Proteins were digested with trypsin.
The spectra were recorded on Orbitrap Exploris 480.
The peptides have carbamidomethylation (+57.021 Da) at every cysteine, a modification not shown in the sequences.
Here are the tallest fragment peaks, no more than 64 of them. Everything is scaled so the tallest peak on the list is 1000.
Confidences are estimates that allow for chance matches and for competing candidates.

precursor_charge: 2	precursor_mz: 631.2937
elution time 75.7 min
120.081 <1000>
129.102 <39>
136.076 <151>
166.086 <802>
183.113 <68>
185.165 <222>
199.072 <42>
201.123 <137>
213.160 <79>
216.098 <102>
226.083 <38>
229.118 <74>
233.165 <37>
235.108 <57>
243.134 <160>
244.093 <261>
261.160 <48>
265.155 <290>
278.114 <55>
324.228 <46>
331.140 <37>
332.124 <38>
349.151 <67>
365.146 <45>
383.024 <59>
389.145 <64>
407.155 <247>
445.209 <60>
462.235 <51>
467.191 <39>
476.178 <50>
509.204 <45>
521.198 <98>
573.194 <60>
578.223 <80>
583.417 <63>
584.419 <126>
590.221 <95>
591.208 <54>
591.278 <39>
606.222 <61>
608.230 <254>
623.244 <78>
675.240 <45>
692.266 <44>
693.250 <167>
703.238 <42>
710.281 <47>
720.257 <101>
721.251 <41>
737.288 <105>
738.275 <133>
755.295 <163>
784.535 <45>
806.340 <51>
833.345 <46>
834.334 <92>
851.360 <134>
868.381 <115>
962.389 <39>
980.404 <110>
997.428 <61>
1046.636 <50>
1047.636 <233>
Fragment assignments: 120.081 = imm F, 136.076 = imm Y, 166.086 = y1, 201.123 = int. EV-CO, 216.098 = a2, 226.083 = b2-H2O, 229.118 = int. EV, 233.165 = int. FL-CO, 235.108 = int. SF, 243.134 = int. LE, 244.093 = b2, 261.160 = int. FL, 265.155 = y2, 278.114 = int. YN, 331.140 = int. NSF-H2O, 349.151 = int. NSF, 365.146 = int. YNS, 389.145 = b3-H2O, 407.155 = b3, 462.235 = int. NSFL, 521.198 = b4, 590.221 = b5-H2O, 591.208 = b5-NH3, 608.230 = b5, 737.288 = b6-H2O, 738.275 = b6-NH3, 755.295 = b6, 851.360 = b7-NH3, 868.381 = b7, 980.404 = b8-NH3, 997.428 = b8
Best match: NEYNSFLEVF 0.99
PTMs: none
Mass error: +5.2 ppm
Bonds covered: 8 of 9
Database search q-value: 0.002
Precursor neutral mass: 1260.573 Da
Cleavage: one end was not made by the enzyme
Order taken from the database: N1-E2